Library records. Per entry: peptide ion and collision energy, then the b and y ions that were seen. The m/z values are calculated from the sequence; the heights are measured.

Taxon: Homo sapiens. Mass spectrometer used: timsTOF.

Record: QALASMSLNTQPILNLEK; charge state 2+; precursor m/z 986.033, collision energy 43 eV
BEGIN PEAKS
Mz:276.155 | rel_int:517 | label:y2
Mz:313.187 | rel_int:346 | label:b3
Mz:384.224 | rel_int:194 | label:b4
Mz:389.239 | rel_int:400 | label:y3
Mz:471.256 | rel_int:334 | label:b5
Mz:503.282 | rel_int:999 | label:y4
Mz:602.297 | rel_int:323 | label:b6
Mz:616.366 | rel_int:544 | label:y5
Mz:729.451 | rel_int:389 | label:y6
Mz:802.413 | rel_int:420 | label:b8
Mz:826.503 | rel_int:315 | label:y7
Mz:916.456 | rel_int:241 | label:b9
Mz:954.562 | rel_int:117 | label:y8
Mz:1017.503 | rel_int:284 | label:b10
Mz:1055.609 | rel_int:144 | label:y9
Mz:1145.562 | rel_int:284 | label:b11
Mz:1169.652 | rel_int:237 | label:y10
Mz:1355.699 | rel_int:202 | label:b13
Mz:1369.769 | rel_int:225 | label:y12
Mz:1468.783 | rel_int:136 | label:b14
Mz:1500.809 | rel_int:187 | label:y13
Mz:1587.841 | rel_int:385 | label:y14
END PEAKS

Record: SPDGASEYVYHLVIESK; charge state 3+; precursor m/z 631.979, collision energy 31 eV
BEGIN PEAKS
Mz:357.140 | rel_int:485 | label:b4
Mz:413.245 | rel_int:561 | label:y7++
Mz:428.178 | rel_int:602 | label:b5
Mz:476.271 | rel_int:397 | label:y4
Mz:515.210 | rel_int:461 | label:b6
Mz:644.252 | rel_int:614 | label:b7
Mz:660.299 | rel_int:567 | label:b12++
Mz:688.424 | rel_int:497 | label:y6
Mz:709.833 | rel_int:602 | label:b13++
Mz:733.880 | rel_int:619 | label:y12++
Mz:766.375 | rel_int:181 | label:b14++
Mz:769.398 | rel_int:905 | label:y13++
Mz:797.909 | rel_int:666 | label:y14++
Mz:807.316 | rel_int:187 | label:b8
Mz:825.483 | rel_int:538 | label:y7
Mz:830.896 | rel_int:824 | label:b15++
Mz:855.423 | rel_int:999 | label:y15++
Mz:906.384 | rel_int:315 | label:b9
Mz:988.546 | rel_int:584 | label:y8
Mz:1087.615 | rel_int:240 | label:y9
END PEAKS

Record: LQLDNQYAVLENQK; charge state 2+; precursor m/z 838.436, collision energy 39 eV
BEGIN PEAKS
Mz:242.150 | rel_int:416 | label:b2
Mz:275.171 | rel_int:304 | label:y2
Mz:355.234 | rel_int:347 | label:b3
Mz:389.214 | rel_int:798 | label:y3
Mz:470.261 | rel_int:232 | label:b4
Mz:518.257 | rel_int:304 | label:y4
Mz:584.304 | rel_int:326 | label:b5
Mz:631.341 | rel_int:999 | label:y5
Mz:712.362 | rel_int:600 | label:b6
Mz:730.409 | rel_int:377 | label:y6
Mz:801.446 | rel_int:214 | label:y7
Mz:875.426 | rel_int:407 | label:b7
Mz:946.463 | rel_int:197 | label:b8
Mz:964.510 | rel_int:476 | label:y8
Mz:1045.531 | rel_int:382 | label:b9
Mz:1092.568 | rel_int:244 | label:y9
Mz:1158.615 | rel_int:240 | label:b10
Mz:1206.611 | rel_int:180 | label:y10
Mz:1287.658 | rel_int:223 | label:b11
Mz:1321.638 | rel_int:206 | label:y11
Mz:1434.722 | rel_int:373 | label:y12
END PEAKS